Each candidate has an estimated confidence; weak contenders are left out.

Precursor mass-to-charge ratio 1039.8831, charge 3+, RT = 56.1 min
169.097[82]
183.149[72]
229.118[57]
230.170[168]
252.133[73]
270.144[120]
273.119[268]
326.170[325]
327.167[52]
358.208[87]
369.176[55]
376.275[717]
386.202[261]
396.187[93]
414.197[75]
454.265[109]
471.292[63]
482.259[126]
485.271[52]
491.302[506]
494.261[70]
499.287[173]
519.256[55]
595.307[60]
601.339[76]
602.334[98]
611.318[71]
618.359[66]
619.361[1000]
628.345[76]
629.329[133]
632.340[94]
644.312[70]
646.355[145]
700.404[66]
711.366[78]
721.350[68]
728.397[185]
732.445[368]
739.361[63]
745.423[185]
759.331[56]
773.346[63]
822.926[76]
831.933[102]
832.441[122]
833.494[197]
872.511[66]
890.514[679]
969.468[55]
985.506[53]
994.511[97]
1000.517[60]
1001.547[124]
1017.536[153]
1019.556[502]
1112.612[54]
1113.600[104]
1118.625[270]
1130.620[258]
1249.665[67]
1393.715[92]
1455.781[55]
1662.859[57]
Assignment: TGNLLFVSGQLPIDPATGSMVEGTIQDK[TMT6plex]
Probability correct: 99%
Modifications: a TMT 6/10/11-plex tag on K28; Error: +0.3 ppm; Backbone bonds with an ion: 18 of 27; Observed mass: 3116.627 Da; Stretches of unproven order: T1-N3, S8-Q10, P12-D14, P15-T17, G18-S19
Peak annotations: 169.097: internal PA; 229.118: internal ID; 230.170: tag ion; 252.133: internal PAT-H2O; 270.144: internal PAT; 273.119: b_3; 326.170: internal PID; 327.167: internal PATG; 358.208: a_4; 369.176: b_4-NH3; 376.275: y_1; 386.202: b_4; 414.197: internal PATGS; 471.292: a_5; 482.259: b_5-NH3; 491.302: y_2; 494.261: internal PIDPA; 499.287: b_5; 595.307: internal PIDPAT; 602.334: y_3-NH3; 618.359: a_6; 619.361: y_3; 628.345: b_6-H2O; 629.329: b_6-NH3; 646.355: b_6; 728.397: b_7-NH3; 732.445: y_4; 745.423: b_7; 822.926: y_14-H2O++; 831.933: y_14++; 832.441: y_14++ 13C; 833.494: y_5; 890.514: y_6; 985.506: y_17-H2O++; 994.511: y_17++; 1000.517: b_10-NH3; 1001.547: y_7-H2O; 1017.536: b_10; 1019.556: y_7; 1112.612: b_11-H2O; 1113.600: b_11-NH3; 1118.625: y_8; 1130.620: b_11; 1249.665: y_9; 1393.715: y_11; 1455.781: b_14; 1662.859: y_14

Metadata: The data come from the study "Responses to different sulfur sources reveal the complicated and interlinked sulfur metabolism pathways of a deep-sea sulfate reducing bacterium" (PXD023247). Organism of origin: Oceanidesulfovibrio marinus. The sample: run type: fraction series; strain: CS1; material: cells. The protein sample was treated with trypsin for digestion. Acquisition details: instrument Q Exactive Plus, fragmentation HCD.